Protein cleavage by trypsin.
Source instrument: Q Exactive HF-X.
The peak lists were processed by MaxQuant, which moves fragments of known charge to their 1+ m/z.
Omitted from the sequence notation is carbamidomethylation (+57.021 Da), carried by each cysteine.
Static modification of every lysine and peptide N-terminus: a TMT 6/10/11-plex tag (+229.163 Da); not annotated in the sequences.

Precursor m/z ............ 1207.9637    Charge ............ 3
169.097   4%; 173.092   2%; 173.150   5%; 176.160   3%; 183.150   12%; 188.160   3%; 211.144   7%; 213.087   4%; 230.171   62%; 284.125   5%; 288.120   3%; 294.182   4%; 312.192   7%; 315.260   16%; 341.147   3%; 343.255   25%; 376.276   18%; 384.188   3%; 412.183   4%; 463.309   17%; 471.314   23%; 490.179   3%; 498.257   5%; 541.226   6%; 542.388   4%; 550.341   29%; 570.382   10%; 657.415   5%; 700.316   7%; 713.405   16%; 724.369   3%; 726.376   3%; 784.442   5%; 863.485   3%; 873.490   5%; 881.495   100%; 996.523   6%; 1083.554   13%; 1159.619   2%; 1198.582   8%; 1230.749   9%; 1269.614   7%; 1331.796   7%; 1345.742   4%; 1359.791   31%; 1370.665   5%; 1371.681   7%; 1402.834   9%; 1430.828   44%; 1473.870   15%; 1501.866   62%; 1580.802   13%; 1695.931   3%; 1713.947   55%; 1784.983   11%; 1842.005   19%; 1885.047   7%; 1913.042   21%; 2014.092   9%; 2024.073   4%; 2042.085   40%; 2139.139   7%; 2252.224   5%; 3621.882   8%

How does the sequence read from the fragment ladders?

The precursor ion (m/z 1207.9637, charge 3+) has a neutral mass of 3620.869 Da.

The y ladder begins at 19.018 (water plus a proton) and is read from the C-terminus:
y1 376.276: +357.258 = K(+229.16)
y2 463.309: +87.033 = S
y3 550.341: +87.032 = S
y4 713.405: +163.064 = Y
y5 784.442: +71.037 = A
y6 881.495: +97.053 = P
y7 996.523: +115.028 = D
y8 1083.554: +87.031 = S
y9 1198.582: +115.028 = D
y10 1269.614: +71.032 = A
y11 1370.665: +101.051 = T
y13 1580.802: +210.137 = possibly L/I + P
Whole peptide (MH+) minus the last y ion: 2041.07 = a stretch that the mass alone does not identify

b ladder from the N-terminus, baseline proton = 1.007:
b1 343.255: +342.248 = L/I with the terminal +229.16
b2 471.314: +128.059 = Q
b3 570.382: +99.068 = V
b4 657.415: +87.033 = S
b6 873.490: +216.075 = possibly D + T, or E + S
b7 1230.749: +357.259 = K(+229.16)
b8 1359.791: +129.042 = E
b9 1430.828: +71.037 = A
b10 1501.866: +71.038 = A
b12 1713.947: +212.081 = possibly D + P
b13 1784.983: +71.036 = A
b14 1842.005: +57.022 = G
b15 1913.042: +71.037 = A
b16 2042.085: +129.043 = E
b17 2139.139: +97.054 = P
b18 2252.224: +113.085 = L/I

That gives LQVS[216.075]KEAA[212.081]AGAEPLTADSDPAYSSK; these steps do not settle the rest. Any L could be I.

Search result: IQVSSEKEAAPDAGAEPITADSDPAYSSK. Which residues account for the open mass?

216.075: SE, 216.075 by calculation
212.081: PD, 212.080 by calculation
Calculated mass 3620.867 Da; observed 3620.869 Da.

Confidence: firm, 99%
Peaks accounted for: 169.10 internal AP, 173.09 internal TA, 183.15 internal PI-CO, 211.14 internal PI, 213.09 internal PD, 230.17 intact tag, 284.13 internal APD, 288.12 internal TAD, 294.18 internal PIT-H2O, 312.19 internal PIT, 315.26 a1, 341.15 internal PDAG, 343.26 b1, 376.28 y1, 412.18 internal PDAGA, 463.31 y2, 471.31 b2, 498.26 internal PITAD, 541.23 internal PDAGAE, 542.39 a3, 550.34 y3, 570.38 b3, 657.42 b4, 713.41 y4, 784.44 y5, 863.49 y6-H2O, 873.49 b6, 881.50 y6, 996.52 y7, 1083.55 y8, 1198.58 y9, 1230.75 b7, 1269.61 y10, 1331.80 a8, 1359.79 b8, 1370.67 y11, 1371.68 y11 13C, 1402.83 a9, 1430.83 b9, 1473.87 a10, 1501.87 b10, 1580.80 y13, 1695.93 b12-H2O, 1713.95 b12, 1784.98 b13, 1842.01 b14, 1885.05 a15, 1913.04 b15, 2014.09 a16, 2024.07 b16-H2O, 2042.09 b16, 2139.14 b17, 2252.22 b18, 3621.88 precursor